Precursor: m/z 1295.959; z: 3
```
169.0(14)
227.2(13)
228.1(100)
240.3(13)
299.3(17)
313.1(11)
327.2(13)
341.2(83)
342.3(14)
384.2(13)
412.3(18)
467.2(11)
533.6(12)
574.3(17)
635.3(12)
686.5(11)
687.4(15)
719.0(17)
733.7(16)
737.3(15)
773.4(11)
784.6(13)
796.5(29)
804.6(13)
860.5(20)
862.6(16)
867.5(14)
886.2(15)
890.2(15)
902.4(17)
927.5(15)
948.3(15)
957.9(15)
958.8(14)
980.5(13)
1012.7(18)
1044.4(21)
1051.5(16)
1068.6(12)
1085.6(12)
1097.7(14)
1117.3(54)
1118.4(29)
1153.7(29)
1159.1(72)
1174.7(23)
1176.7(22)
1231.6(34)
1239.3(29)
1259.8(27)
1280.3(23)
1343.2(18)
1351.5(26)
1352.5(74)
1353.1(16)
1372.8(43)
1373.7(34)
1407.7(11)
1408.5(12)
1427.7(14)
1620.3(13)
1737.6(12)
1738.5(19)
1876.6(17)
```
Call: LNLAPAATTSNEPSGNNPPTHLSLDPTNAENTASQSPR with an M+1 precursor
Estimated confidence: 30%
Other candidates: LNLAPAATTSNEPSGNN(deam)PPTHLSLDPTNAENTASQSPR [25%]; LNLAPAATTSNEPSGN(deam)NPPTHLSLDPTNAENTASQSPR [15%]; LNLAPAATTSN(deam)EPSGNNPPTHLSLDPTNAENTASQSPR [5%]
Measured neutral mass: 3884.855 Da (M+1 peak)
Assigned peaks for the leading candidate: 228.1 is b2, 341.2 is b3, 1117.3 is y21 2+, 1372.8 is y13, 1373.7 is y13 isotope, 1259.8 is y24 2+, 1351.5 is y26 2+, 860.5 is y8, 412.3 is b4, 574.3 is y5, 384.2 is a4, 1068.6 is y20 2+, 1737.6 is y34 2+

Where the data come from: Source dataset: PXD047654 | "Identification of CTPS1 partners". The sample was taken from Homo sapiens. Experimental condition: strain: HEK293T; material: cells; extract: GFP-Trap immunoprecipitate, on-bead tryptic digest. The sample was digested using trypsin. Instrument and fragmentation method: Orbitrap Fusion, HCD. Fragment m/z values are accurate only to about 0.5.